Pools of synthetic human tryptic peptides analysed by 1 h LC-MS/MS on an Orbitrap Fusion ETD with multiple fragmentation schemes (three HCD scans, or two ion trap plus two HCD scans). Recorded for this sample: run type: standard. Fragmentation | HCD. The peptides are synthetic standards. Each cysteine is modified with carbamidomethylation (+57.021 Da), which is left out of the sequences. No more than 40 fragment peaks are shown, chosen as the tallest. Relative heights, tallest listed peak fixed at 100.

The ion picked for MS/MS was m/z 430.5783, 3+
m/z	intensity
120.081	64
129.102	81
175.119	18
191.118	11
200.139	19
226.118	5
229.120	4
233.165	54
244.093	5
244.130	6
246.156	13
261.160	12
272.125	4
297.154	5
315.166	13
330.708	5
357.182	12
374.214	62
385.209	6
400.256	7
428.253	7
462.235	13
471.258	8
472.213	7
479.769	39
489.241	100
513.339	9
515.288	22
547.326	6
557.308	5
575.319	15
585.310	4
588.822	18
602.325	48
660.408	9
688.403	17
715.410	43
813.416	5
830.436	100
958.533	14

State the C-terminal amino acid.
Arginine (R)

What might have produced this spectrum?
LFAKDLLDQAR 99%

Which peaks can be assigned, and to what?
y_1 (175.119), y_2 (246.156), y_3 (374.214), y_4 (489.241), y_5 (602.325), y_6 (715.410), y_7 (830.436), y_8 (958.533), y_8 2+ (479.769), y_9 2+ (515.288), y_10 2+ (588.822), b_2 (261.160), b_5 (575.319), b_6 (688.403), y_4-NH3 (472.213), y_7-NH3 (813.416), y_8-NH3 2+ (471.258), b_5-H2O (557.308), a_2 (233.165), a_5 (547.326), a_6 (660.408), int AK (200.139), int DL (229.120), int DQ (244.093), int KD (244.130), int AKD (315.166), int AKDL (428.253), int FAKD (462.235), Imm-F (120.081)

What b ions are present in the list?
b2, b5 and b6.

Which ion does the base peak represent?
m/z 830.436 is y_7: the last 7 residues (DLLDQAR), charge 1+.